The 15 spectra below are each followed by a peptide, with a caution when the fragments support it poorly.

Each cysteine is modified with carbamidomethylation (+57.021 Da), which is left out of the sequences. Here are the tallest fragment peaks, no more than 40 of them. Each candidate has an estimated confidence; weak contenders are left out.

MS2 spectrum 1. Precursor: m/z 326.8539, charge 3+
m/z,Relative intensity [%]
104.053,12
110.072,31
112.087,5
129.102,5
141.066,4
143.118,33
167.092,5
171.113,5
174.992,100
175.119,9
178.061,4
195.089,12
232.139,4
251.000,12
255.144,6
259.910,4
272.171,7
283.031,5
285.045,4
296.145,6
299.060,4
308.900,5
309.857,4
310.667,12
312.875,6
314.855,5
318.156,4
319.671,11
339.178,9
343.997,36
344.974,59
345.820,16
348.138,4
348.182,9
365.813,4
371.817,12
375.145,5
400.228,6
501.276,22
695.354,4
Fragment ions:
  175.119 y1 +R
  272.171 y2 +P
  400.228 y3 +Q
  501.276 y4 +T
  319.671 y5++ +H
  695.354 y6 +G
  348.182 y6++
  171.113 b2 +GL
  255.144 y2-NH3
  310.667 y5-H2O++
  339.178 y6-H2O++
  143.118 a2
  110.072 imm. H
  112.087 imm. R-NH3
Sequences that fit:
#1 GLIGHTQPR	very high

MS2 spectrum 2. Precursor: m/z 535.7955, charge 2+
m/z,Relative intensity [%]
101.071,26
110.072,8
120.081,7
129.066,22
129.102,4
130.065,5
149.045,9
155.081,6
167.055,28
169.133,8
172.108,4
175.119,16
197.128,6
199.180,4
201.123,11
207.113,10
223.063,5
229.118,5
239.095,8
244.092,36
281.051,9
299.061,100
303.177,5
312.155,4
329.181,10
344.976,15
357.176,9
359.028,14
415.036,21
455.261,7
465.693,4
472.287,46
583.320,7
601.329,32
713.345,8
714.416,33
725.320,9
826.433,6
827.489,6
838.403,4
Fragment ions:
  175.119 y1 +R
  472.287 y4 +PTV
  601.329 y5 +E
  714.416 y6 +I
  827.489 y7 +L
  129.066 b2 +GA
  244.092 b3 +D
  357.176 b4 +L
  455.261 y4-NH3
  583.320 y5-H2O
  101.071 a2
  329.181 a4
  201.123 internal-TV
  229.118 internal-DL
Sequences that fit:
#1 GADLIEPTVR	very high

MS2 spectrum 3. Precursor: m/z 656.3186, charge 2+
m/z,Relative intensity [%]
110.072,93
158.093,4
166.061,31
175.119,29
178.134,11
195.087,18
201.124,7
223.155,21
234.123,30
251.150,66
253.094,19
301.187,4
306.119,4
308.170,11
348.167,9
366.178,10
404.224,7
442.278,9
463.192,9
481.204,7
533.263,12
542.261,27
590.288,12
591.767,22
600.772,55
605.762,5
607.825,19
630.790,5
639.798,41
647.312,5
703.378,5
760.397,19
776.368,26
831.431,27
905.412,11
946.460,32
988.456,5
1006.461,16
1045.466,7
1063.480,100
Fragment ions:
  175.119 y1 +R
  533.263 y5
  703.378 y7 +GI
  760.397 y8 +G
  831.431 y9 +A
  946.460 y10 +D
  542.261 y11++ +H
  366.178 b3 +EVH
  481.204 b4 +D
  158.093 y1-NH3
  348.167 b3-H2O
  463.192 b4-H2O
  201.124 a2
  647.312 p-H2O++
  110.072 imm. H
Sequences that fit:
#1 EVHDAGGISVGDR	very high

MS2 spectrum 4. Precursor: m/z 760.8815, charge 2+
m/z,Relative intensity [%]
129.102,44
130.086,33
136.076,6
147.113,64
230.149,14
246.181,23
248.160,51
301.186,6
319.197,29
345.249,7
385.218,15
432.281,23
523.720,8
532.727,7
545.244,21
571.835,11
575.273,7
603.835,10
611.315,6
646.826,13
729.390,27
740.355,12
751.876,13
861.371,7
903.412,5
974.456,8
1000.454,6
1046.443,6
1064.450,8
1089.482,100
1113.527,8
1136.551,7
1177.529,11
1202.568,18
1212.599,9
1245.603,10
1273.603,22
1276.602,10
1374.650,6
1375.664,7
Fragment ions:
  147.113 y1 +K
  248.160 y2 +T
  319.197 y3 +A
  432.281 y4 +I
  1136.551 y10
  646.826 y11++ +R
  385.218 b3 +IDR
  611.315 b5 +PE
  740.355 b6 +E
  903.412 b7 +Y
  974.456 b8 +A
  1089.482 b9 +D
  545.244 b9++
  1202.568 b10 +I
  1273.603 b11 +A
  1374.650 b12 +T
  129.102 y1-H2O
  130.086 y1-NH3
  230.149 y2-H2O
  301.186 y3-H2O
  1245.603 a11
  751.876 p-H2O++
  136.076 imm. Y
  1375.664 b12 isotope
Sequences that fit:
#1 IDRPEEYADIATK	very high

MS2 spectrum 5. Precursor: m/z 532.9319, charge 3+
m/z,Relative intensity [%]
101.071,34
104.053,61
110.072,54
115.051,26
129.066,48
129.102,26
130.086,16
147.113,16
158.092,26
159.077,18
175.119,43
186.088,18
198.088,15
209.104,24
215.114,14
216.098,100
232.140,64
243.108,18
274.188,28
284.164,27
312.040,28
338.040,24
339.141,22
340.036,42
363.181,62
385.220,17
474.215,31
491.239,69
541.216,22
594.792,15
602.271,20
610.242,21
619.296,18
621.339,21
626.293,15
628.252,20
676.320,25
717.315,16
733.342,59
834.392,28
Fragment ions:
  147.113 y1 +K
  385.220 y3 +TH
  621.339 y5 +HV
  216.098 b2 +TN
  129.102 y1-H2O
  130.086 y1-NH3
  626.293 y11-NH3++
  198.088 b2-H2O
  717.315 b13-NH3++
  101.071 imm. Q
  104.053 imm. M
  110.072 imm. H
Sequences that fit:
#1 TNIQDGSM(ox)LHVTHK	high

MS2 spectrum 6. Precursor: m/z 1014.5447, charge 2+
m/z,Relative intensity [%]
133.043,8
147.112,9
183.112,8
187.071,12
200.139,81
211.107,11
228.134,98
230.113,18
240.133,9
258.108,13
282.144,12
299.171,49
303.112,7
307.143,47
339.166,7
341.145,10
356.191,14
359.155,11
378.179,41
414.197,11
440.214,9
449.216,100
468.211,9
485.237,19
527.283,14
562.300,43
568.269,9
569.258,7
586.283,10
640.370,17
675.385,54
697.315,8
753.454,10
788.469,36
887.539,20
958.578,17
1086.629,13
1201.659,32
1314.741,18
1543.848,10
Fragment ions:
  147.112 y1 +K
  307.143 y2 +C
  378.179 y3 +A
  449.216 y4 +A
  562.300 y5 +I
  675.385 y6 +L
  788.469 y7 +I
  887.539 y8 +V
  958.578 y9 +A
  1086.629 y10 +Q
  1201.659 y11 +D
  1314.741 y12 +L
  1543.848 y14 +TQ
  228.134 b2 +NL
  299.171 b3 +A
  356.191 b4 +G
  485.237 b5 +E
  586.283 b6 +T
  211.107 b2-NH3
  282.144 b3-NH3
  339.166 b4-NH3
  468.211 b5-NH3
  568.269 b6-H2O
  569.258 b6-NH3
  697.315 b7-NH3
  200.139 a2
  187.071 internal-GE
  230.113 internal-TQ
  258.108 internal-AGE
  303.112 internal-AAC
  341.145 internal-ETQ-H2O
  359.155 internal-ETQ
  414.197 internal-DQAV
  133.043 imm. C(cam)
Sequences that fit:
#1 NLAGETQLDQAVILIAACK	very high

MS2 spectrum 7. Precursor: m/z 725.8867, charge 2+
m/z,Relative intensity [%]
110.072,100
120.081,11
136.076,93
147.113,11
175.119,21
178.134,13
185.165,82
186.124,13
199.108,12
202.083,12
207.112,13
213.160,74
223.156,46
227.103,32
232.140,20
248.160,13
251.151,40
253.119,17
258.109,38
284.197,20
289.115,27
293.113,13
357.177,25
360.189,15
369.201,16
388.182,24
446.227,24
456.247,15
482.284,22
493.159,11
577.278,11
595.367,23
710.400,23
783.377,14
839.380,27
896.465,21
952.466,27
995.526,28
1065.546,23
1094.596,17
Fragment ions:
  175.119 y1 +R
  783.377 y6
  896.465 y7 +L
  995.526 y8 +V
  1094.596 y9 +V
  258.109 b3 +ADA
  357.177 b4 +V
  456.247 b5 +V
  110.072 imm. H
Sequences that fit:
#1 ADAVVVLENDLHR	very high

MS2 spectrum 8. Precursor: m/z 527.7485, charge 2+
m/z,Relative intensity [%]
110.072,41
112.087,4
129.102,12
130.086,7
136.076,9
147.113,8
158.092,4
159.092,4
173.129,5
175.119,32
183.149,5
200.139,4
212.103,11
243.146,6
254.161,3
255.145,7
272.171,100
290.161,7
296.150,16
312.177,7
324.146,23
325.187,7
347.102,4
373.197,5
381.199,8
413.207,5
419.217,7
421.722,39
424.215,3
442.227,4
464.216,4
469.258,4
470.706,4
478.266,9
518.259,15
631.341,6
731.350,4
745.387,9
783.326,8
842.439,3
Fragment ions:
  175.119 y1 +R
  272.171 y2 +P
  731.350 y6
  324.146 b2 +HW
  783.326 b6
  158.092 y1-NH3
  254.161 y2-H2O
  255.145 y2-NH3
  419.217 b3-H2O
  296.150 a2
  347.102 internal-CAD
  110.072 imm. H
  112.087 imm. R-NH3
  159.092 imm. W
Sequences that fit:
#1 HWLCADPR	high

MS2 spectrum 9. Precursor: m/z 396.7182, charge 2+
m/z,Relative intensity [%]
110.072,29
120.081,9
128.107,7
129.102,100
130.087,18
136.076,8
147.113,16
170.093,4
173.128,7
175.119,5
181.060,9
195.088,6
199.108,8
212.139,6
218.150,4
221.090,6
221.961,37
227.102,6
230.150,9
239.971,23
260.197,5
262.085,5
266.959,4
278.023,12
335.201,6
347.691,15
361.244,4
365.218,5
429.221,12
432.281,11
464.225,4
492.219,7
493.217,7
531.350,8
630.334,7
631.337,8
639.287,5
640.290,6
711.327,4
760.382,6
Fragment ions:
  147.113 y1 +K
  260.197 y2 +L
  361.244 y3 +T
  432.281 y4 +A
  531.350 y5 +V
  262.085 b2 +NM(ox)
  129.102 y1-H2O
  130.087 y1-NH3
Sequences that fit:
#1 NM(ox)VATLK	high

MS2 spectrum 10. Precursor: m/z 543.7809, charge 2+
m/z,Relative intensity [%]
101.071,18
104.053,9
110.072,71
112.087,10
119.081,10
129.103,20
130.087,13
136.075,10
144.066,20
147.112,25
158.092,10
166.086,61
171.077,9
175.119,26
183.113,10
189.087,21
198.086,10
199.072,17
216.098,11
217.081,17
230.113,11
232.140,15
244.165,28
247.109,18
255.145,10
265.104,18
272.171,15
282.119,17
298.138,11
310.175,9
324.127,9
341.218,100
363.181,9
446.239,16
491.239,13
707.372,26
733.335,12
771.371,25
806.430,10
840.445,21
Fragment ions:
  147.112 y1 +K
  244.165 y2 +P
  341.218 y3 +P
  840.445 y8
  247.109 b2 +VM(ox)
  129.103 y1-H2O
  130.087 y1-NH3
  183.113 b2-CH4SO
  104.053 imm. M
Sequences that fit:
#1 VM(ox)AEEGLPPK	high

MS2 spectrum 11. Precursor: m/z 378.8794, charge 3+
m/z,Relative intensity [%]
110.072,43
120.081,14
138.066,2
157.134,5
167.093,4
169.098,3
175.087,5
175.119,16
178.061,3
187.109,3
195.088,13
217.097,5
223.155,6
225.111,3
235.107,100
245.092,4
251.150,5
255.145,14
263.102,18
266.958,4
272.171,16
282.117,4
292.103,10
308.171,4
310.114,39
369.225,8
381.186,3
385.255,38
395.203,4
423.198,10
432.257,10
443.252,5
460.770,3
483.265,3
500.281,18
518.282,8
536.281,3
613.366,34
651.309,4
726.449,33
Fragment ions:
  175.119 y1 +R
  272.171 y2 +P
  385.255 y3 +L
  500.281 y4 +D
  613.366 y5 +L
  726.449 y6 +L
  432.257 y7++ +H
  460.770 y8++ +G
  518.282 y9++ +D
  255.145 y2-NH3
  187.109 a2
  167.093 internal-GH-CO
  195.088 internal-GH
  223.155 internal-HL-CO
  251.150 internal-HL
  308.171 internal-GHL
  310.114 internal-DGH
  423.198 internal-DGHL
  110.072 imm. H
Sequences that fit:
#1 VDGHLLDLPR	very high

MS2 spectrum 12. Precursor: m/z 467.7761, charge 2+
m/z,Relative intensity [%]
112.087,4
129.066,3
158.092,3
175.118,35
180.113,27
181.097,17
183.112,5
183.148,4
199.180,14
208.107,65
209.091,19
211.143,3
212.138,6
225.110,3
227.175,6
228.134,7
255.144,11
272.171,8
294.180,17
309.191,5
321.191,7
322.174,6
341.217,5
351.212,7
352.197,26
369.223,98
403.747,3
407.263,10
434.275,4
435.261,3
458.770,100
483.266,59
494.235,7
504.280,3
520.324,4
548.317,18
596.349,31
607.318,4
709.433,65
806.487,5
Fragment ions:
  175.118 y1 +R
  806.487 y6
  403.747 y6++
  228.134 b2 +QV
  504.280 b4 +YL
  158.092 y1-NH3
  458.770 p-H2O++
  112.087 imm. R-NH3
Sequences that fit:
#1 QVYLQKR	very low
#2 QVFEKKR	very low
Different peptides fit this precursor.

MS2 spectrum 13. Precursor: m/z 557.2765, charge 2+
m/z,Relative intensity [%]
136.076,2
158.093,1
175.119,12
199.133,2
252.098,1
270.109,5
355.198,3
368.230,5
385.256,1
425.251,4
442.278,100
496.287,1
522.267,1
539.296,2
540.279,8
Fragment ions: -
Sequences that fit: no peptide assigned

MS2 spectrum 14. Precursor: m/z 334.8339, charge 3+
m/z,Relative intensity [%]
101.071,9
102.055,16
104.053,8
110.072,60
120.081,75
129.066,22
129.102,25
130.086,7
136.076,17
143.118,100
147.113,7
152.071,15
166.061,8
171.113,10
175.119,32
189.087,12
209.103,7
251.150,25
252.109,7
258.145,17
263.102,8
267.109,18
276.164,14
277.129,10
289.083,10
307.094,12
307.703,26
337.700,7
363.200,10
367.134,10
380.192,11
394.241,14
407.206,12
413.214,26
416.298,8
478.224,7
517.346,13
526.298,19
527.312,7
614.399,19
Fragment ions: -
Sequences that fit: not identified

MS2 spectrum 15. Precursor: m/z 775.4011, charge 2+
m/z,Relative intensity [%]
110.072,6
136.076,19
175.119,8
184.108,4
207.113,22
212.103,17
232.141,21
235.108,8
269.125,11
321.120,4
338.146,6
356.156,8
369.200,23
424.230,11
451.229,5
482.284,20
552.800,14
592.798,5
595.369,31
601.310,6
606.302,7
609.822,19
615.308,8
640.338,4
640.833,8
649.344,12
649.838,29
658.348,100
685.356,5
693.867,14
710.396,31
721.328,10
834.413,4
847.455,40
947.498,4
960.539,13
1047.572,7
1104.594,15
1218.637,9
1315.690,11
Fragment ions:
  175.119 y1 +R
  482.284 y4 +HGL
  595.369 y5 +I
  710.396 y6 +D
  847.455 y7 +H
  424.230 y7++
  960.539 y8 +I
  110.072 imm. H
Sequences that fit:
#1 LTMDEIHDIHGLR	high

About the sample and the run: Protein cleavage by trypsin. Acquisition: HCD on Q Exactive HF.